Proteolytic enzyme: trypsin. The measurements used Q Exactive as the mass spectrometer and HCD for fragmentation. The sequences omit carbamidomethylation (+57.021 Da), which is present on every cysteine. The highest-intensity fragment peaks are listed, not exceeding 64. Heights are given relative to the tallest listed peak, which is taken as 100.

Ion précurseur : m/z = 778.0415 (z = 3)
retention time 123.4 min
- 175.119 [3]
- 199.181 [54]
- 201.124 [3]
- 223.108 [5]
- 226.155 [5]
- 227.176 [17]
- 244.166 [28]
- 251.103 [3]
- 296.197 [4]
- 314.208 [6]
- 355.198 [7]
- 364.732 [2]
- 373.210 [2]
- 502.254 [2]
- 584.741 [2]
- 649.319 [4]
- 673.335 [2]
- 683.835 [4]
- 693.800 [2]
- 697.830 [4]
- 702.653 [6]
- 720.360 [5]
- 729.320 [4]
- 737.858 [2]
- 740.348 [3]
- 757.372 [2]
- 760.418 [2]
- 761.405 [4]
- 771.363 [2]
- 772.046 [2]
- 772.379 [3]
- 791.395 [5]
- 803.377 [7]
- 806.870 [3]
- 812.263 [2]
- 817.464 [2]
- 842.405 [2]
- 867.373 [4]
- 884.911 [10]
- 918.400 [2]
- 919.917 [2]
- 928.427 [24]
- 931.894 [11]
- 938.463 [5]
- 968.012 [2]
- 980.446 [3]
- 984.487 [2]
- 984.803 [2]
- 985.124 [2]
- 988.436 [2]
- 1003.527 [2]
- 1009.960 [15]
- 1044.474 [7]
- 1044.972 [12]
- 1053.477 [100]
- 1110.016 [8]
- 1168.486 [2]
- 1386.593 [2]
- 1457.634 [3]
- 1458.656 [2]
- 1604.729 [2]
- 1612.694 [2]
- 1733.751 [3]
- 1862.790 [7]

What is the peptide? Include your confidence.
LISYSYMERGGHFAAFEEPK
Conf.: 99%

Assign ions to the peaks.
a2 = 199.181, IS internal = 201.124, SY-28 internal = 223.108, y2-18 = 226.155, b2 = 227.176, y2 = 244.166, SY internal = 251.103, b3-18 = 296.197, b3 = 314.208, y3-18 = 355.198, y3 = 373.210, y4 = 502.254, y5 = 649.319, y12(2+) = 673.335, b12(2+) = 697.830, y18(3+) = 702.653, y6 = 720.360, y13(2+) = 737.858, y19(3+) = 740.348, b13(2+) = 771.363, p-18(3+) = 772.046, p-18(3+) iso1 = 772.379, y7 = 791.395, y14(2+) = 803.377, b15(2+) = 842.405, y15(2+) = 884.911, y16-17(2+) = 919.917, y16(2+) = 928.427, y8 = 938.463, b17(2+) = 980.446, y17(2+) = 1009.960, y18-18(2+) = 1044.474, b18(2+) = 1044.972, y18(2+) = 1053.477, y19(2+) = 1110.016